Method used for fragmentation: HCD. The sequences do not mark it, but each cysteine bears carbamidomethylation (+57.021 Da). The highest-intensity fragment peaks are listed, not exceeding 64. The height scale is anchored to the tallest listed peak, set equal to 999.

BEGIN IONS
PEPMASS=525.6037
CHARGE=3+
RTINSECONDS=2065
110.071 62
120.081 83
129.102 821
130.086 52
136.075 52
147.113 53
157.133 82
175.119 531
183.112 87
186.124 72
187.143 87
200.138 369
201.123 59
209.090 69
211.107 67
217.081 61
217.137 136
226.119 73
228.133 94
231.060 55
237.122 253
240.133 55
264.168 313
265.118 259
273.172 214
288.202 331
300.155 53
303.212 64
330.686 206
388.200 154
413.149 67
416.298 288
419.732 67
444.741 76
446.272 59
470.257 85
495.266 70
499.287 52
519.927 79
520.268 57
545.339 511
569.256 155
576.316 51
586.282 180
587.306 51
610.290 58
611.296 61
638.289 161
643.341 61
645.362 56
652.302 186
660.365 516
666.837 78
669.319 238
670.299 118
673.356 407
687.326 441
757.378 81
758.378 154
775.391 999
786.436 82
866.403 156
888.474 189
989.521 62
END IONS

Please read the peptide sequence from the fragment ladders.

With a charge of 3+, the precursor at m/z 525.6037 amounts to 1573.789 Da as a neutral molecule.

y ions, from the C-terminus, starting at water plus a proton (19.018):
y1 175.119: +156.101 = R
y2 288.202: +113.083 = L/I
y3 416.298: +128.096 = K
y4 545.339: +129.041 = E
y5 660.365: +115.026 = D
y6 775.391: +115.026 = D
y7 888.474: +113.083 = L/I
y8 989.521: +101.047 = T
Taking the last y ion from MH+ leaves 585.28 = an unresolved gap

b ions in order from the N-terminus, measured from a proton (1.007):
b ion 586.282: +585.275 = an unresolved gap
b ion 687.326: +101.044 = T

What the steps support is [gap 585.275]TLDDEKLR; they leave the rest open. L stands for leucine or isoleucine, which have the same mass.

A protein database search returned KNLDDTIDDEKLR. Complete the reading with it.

585.275 = KNLDD (calculated 585.276)
The peptide's calculated mass is 1573.795 Da.

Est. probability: 0.99
Annotated peaks: 775.391 y6, 175.119 y1, 660.365 y5, 545.339 y4, 687.326 b6, 200.138 y3-NH3++, 288.202 y2, 264.168 y4-H2O++, 416.298 y3, 669.319 b6-H2O, 273.172 y4++, 330.686 y5++, 888.474 y7, 586.282 b5, 569.256 b5-NH3, 388.200 y6++, 670.299 b6-NH3, 228.133 int NL, 757.378 y6-H2O, 519.927 precursor-NH3+++, 666.837 y11++, 444.741 y7++, 226.119 b2-NH3, 495.266 y8++, 989.521 y8, 217.081 int DT, 643.341 y5-NH3, 610.290 y10++, 231.060 int DD